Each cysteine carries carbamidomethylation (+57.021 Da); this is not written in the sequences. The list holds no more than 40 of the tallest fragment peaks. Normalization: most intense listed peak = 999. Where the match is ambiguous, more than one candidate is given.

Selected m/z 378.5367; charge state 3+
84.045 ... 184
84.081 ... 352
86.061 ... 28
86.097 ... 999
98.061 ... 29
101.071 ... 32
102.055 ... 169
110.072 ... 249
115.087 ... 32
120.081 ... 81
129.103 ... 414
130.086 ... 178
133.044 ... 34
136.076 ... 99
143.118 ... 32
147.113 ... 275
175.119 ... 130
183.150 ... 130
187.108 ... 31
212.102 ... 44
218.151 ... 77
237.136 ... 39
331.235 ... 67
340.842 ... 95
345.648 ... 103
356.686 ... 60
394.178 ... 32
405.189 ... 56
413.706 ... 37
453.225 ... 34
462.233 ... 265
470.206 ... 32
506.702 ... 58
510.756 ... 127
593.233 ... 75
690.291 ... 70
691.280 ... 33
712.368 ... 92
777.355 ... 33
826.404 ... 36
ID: LPPNHEDLAK
Confidence: 0.99
Alternative assignments: none close
Explained intensity: 81% | Bond coverage: 7 of 9
Peak identities: 86.097 (imm(L/I)); 129.103 (y1-H2O); 84.081 (imm(K-NH3)); 147.113 (y1); 462.233 (y8^2); 110.072 (imm(H)); 84.045 (imm(E-H2O)); 130.086 (y1-NH3); 102.055 (imm(E)); 183.150 (a2); 510.756 (y9^2); 340.842 (y9^3); 712.368 (y6); 218.151 (y2); 593.233 (int(PNHED)); 331.235 (y3); 356.686 (y6^2); 405.189 (y7-NH3^2); 212.102 (int(PN)); 413.706 (y7^2); 826.404 (y7); 453.225 (y8-H2O^2)

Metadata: The sample material stems from Homo sapiens. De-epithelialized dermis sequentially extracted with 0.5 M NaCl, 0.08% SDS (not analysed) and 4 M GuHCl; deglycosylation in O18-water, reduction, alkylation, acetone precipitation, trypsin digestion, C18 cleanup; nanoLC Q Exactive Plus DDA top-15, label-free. Conditions of this sample: material: dermis (de-epithelialized skin); extract: 0.5 M sodium chloride (loosely bound ECM fraction). Cleavage enzyme: trypsin.